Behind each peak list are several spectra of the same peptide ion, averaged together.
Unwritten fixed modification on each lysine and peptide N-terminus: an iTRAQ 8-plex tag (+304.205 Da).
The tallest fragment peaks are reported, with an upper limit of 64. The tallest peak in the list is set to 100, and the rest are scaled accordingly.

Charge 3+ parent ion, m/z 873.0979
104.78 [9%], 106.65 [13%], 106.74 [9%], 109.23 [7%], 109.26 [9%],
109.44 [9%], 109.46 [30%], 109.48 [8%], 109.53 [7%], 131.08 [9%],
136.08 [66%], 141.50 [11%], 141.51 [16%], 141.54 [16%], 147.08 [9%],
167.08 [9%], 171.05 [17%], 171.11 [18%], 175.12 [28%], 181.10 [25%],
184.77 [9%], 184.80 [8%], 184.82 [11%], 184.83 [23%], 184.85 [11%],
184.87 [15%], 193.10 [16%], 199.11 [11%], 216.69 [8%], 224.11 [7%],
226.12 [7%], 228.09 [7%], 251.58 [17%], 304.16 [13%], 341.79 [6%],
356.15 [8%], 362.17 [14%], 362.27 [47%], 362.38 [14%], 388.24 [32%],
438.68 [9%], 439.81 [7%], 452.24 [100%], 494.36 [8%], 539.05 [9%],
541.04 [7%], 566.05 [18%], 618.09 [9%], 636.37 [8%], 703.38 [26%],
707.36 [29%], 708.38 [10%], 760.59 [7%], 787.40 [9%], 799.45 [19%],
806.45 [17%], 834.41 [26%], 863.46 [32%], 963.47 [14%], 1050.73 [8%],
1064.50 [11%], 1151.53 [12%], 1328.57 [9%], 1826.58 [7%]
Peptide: M(ox)PSAVGYQ(deam)PTLSTEMGTLQER (confidence 99%)
Modifications: oxidation on M1 and deamidation on Q8; Explained intensity: 36%; Species: Arabidopsis thaliana
Explained peaks: 175.12 y1; 304.16 y2; 703.38 y6; 834.41 y7; 1064.50 y9; 1151.53 y10; 452.24 b1; 707.36 b4; 863.46 b6; 799.45 b6-CH4SO; 136.08 imm. Y

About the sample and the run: Sample from Arabidopsis thaliana. Ions fragmented via HCD.